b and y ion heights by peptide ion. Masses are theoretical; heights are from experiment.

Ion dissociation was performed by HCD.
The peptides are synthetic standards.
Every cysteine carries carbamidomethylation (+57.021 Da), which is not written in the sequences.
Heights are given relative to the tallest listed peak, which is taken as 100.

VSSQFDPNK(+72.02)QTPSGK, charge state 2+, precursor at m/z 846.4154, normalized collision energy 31
1418.691 = 8.1 y12,
1401.664 = 2.0 b12,
1290.632 = 13.8 y11,
1143.564 = 54.2 y10,
1028.537 = 100.0 y9,
931.484 = 6.9 y8,
817.441 = 7.7 y7,
753.365 = 7.0 y13^2,
701.336 = 0.9 b12^2,
664.294 = 11.6 b6,
617.325 = 5.3 y6,
602.286 = 2.2 b10^2,
572.286 = 10.3 y10^2,
549.267 = 17.6 b5,
514.772 = 13.6 y9^2,
489.267 = 29.0 y5,
402.198 = 11.0 b4,
388.219 = 66.7 y4,
291.166 = 14.4 y3,
204.134 = 15.3 y2,
187.108 = 18.3 b2,
147.113 = 6.5 y1

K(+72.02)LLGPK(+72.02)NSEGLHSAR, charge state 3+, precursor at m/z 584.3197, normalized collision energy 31
1324.660 = 1.6 y12,
1170.586 = 0.5 y10,
970.470 = 60.1 y9,
856.427 = 35.1 y8,
781.482 = 2.2 b6,
769.395 = 32.7 y7,
719.376 = 45.5 y13^2,
662.834 = 47.8 y12^2,
641.356 = 16.2 b11^2,
640.353 = 44.7 y6,
634.323 = 83.5 y11^2,
585.797 = 14.8 y10^2,
584.814 = 100.0 b10^2,
583.331 = 2.3 y5,
485.739 = 10.1 y9^2,
470.247 = 48.6 y4,
428.717 = 12.1 y8^2,
427.292 = 40.0 b3,
333.188 = 37.3 y3,
320.680 = 4.8 y6^2,
314.207 = 50.6 b2,
246.156 = 13.8 y2,
235.627 = 3.1 y4^2,
175.119 = 72.2 y1

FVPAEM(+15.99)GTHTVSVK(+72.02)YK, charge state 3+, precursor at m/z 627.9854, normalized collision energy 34
1191.637 = 8.3 y10,
1033.568 = 9.0 y8,
896.509 = 16.4 y7,
818.406 = 41.2 y14^2,
795.461 = 10.2 y6,
769.880 = 22.0 y13^2,
748.333 = 100.0 b7,
734.361 = 8.1 y12^2,
696.393 = 21.5 y5,
669.840 = 4.7 y11^2,
510.292 = 14.4 y3,
415.234 = 3.7 b4,
310.176 = 22.0 y2,
247.144 = 13.5 b2,
147.113 = 18.5 y1